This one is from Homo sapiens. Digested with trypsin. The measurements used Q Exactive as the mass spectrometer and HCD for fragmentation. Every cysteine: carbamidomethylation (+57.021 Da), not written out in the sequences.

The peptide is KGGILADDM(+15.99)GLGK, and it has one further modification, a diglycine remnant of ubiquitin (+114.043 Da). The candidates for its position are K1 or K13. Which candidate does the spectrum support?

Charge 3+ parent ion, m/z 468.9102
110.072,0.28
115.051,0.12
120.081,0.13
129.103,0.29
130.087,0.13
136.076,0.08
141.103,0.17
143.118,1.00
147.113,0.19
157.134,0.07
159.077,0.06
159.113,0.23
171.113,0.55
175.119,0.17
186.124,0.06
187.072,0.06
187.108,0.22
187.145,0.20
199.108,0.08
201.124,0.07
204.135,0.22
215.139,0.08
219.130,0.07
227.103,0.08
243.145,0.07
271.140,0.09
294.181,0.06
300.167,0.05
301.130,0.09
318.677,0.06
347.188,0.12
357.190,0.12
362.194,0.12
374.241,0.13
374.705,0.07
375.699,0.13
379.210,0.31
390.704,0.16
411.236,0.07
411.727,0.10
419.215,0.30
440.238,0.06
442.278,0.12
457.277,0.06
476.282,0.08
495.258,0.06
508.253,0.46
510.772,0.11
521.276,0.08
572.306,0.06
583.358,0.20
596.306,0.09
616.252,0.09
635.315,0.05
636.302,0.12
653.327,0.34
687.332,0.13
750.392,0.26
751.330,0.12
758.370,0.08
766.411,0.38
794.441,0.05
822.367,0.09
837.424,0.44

Agreement with y3++ at 159.113, y2 at 204.135 and b5 at 583.358 is found for K1 but not for K13. K1 is the modified position, so the peptide reads K(+114.04)GGILADDM(+15.99)GLGK.

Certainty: 0.99
Peak labels: 147.113 is y1; 204.135 is y2; 159.113 is y3++; 374.241 is y4; 521.276 is y5; 636.302 is y6; 751.330 is y7; 822.367 is y8; 300.167 is b2; 357.190 is b3; 583.358 is b5; 129.103 is y1-H2O; 130.087 is y1-NH3; 186.124 is y2-H2O; 187.108 is y2-NH3; 457.277 is y5-CH4SO; 572.306 is y6-CH4SO; 687.332 is y7-CH4SO; 758.370 is y8-CH4SO